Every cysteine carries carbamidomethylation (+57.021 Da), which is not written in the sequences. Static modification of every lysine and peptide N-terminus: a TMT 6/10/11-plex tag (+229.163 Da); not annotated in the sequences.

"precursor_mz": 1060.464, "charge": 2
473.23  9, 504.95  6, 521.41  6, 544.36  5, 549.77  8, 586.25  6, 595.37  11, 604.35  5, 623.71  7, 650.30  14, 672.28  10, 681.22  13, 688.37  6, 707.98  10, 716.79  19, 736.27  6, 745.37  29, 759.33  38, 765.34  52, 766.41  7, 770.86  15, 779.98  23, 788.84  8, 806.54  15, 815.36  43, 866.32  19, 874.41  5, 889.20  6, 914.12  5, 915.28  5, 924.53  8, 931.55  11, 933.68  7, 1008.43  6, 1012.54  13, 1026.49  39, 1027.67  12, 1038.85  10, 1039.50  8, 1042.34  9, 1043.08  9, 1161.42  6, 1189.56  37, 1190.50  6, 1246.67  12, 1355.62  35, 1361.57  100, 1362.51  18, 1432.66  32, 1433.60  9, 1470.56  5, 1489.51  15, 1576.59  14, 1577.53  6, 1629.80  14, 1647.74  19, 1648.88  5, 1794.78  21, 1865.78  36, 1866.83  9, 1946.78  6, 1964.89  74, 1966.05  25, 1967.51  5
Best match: YQEDTCYGDAGSAFAVH, confident, 99%
Chemical formula: C89[13C]4H131N22[15N]O32S
Calculated monoisotopic mass: 2118.9156 Da
Intensity explained: 70%
Bond coverage: 15 of 16
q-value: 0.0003
Fragment assignments: b9 = 1361.57, b16 = 1964.89, b4 = 765.34, b6 = 1026.49, y8 = 759.33, b7 = 1189.56, b15 = 1865.78, y13 = 1355.62, b10 = 1432.66, b16 M+1 = 1966.05, b14 = 1794.78, b13 = 1647.74, b5 = 866.32, b9 M+1 = 1362.51, b11 = 1489.51, b13-H2O = 1629.80, b12 = 1576.59, b3 = 650.30, b6 M+1 = 1027.67, b8 = 1246.67, y10 = 931.55, b15 M+1 = 1866.83, y4 = 473.23, b10 M+1 = 1433.60, b4 M+1 = 766.41, b16-H2O = 1946.78, b6-H2O = 1008.43, b7 M+1 = 1190.50, b12 M+1 = 1577.53, b2 = 521.41, y14 2+ = 736.27, y7 = 688.37, a7 = 1161.42, y14 = 1470.56, b13 M+1 = 1648.88, y5 = 544.36, y9 = 874.41

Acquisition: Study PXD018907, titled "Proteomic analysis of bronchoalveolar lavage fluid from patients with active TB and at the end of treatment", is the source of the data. Organism: Homo sapiens. Experimental condition: material: bronchoalveolar lavage fluid supernatant; mixed groups: active TB pretreatment and end of treatment in one TMT set; extract: albumin and IgG depleted, C18 StageTip fractionated peptides; fraction: fraction 4. The digest was prepared with trypsin. Instrument used: Orbitrap Fusion Lumos. Fragmentation used: CID. Fragment tolerance: 0.5 m/z.